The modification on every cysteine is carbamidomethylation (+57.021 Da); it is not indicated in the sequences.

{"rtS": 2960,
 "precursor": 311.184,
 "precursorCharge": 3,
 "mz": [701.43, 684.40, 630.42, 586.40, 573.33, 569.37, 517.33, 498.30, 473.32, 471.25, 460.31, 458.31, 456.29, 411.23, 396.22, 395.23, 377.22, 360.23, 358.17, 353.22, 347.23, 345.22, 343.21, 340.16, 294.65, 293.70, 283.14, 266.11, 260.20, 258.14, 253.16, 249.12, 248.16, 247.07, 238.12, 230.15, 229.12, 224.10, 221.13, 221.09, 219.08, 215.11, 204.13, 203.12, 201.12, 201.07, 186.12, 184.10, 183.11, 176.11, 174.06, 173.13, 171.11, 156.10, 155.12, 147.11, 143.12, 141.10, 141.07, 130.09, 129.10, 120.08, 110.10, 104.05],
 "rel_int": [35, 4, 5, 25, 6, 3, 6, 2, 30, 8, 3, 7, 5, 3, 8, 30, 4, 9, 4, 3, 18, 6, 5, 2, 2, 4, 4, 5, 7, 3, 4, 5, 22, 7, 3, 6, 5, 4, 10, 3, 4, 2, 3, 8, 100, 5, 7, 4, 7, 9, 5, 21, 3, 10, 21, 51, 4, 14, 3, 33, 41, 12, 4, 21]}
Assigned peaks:
y1 +K	147.11
y2 +G	204.13
y3 +R	360.23
y4 +I	473.32
y5 +L	586.40
y5++	293.70
y6 +D	701.43
y1-H2O	129.10
y1-NH3	130.09
y2-H2O	186.12
y3-NH3	343.21
y4-NH3	456.29
y5-NH3	569.37
y6-NH3	684.40
a2	203.12
internal-DLIR	498.30
imm M	104.05
Assignment: VMDLIRGK [99%]
Modified residues: none; Molecular formula: C40H74N12O11S; Matched intensity: 40%; Backbone bonds with an ion: 6 of 7; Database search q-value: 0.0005; Protein: Large ribosomal subunit protein uL22 (rplV, P42060); Residues: 20-27; Protein's organism: Bacillus subtilis; Measured neutral mass: 930.530 Da; Specificity: one end was not made by the enzyme

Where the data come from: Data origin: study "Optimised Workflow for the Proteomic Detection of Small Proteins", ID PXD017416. Sampled organism(s): Bacillus subtilis subsp. subtilis str. 168. Sample conditions: strain: 168 trp+; material: cells (intracellular proteins); extract: Lys-C digest; method: Q Exactive, HCD. The experiment used HCD for fragmentation.